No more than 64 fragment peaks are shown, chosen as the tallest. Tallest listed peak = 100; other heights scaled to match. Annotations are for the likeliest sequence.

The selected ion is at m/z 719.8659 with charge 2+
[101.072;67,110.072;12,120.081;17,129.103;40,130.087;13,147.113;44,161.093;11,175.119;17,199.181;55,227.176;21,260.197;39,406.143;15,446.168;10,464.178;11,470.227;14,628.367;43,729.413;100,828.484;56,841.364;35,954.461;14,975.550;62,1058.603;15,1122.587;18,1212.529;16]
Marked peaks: 147.113 y_1 +K; 260.197 y_2 +I; 628.367 y_6; 729.413 y_7 +T; 828.484 y_8 +V; 975.550 y_9 +F; 1122.587 y_10 +M[+15.9949]; 464.178 b_4; 129.103 y_1-18; 130.087 y_1-17; 446.168 b_4-18; 161.093 a_2; 101.072 imm(Q); 120.081 imm(F)
Best hit: TSQM[+15.9949]FVTGPDVIK - confident, 99%
Modifications: oxidation on M4 | Formula: C63H103N15O21S | Theoretical neutral mass: 1437.7174 Da | Precursor error: -0.1 ppm | Share of listed intensity explained: 71% | Precursor neutral mass: 1437.717 Da | Residues the ladder does not order: T1-Q3, G8-V11

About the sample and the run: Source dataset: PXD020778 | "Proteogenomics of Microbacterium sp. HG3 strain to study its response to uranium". Taxon: Microbacterium sp. The sample: strain: HG3. Digestion was done with trypsin. Instrument for these spectra: Q Exactive HF.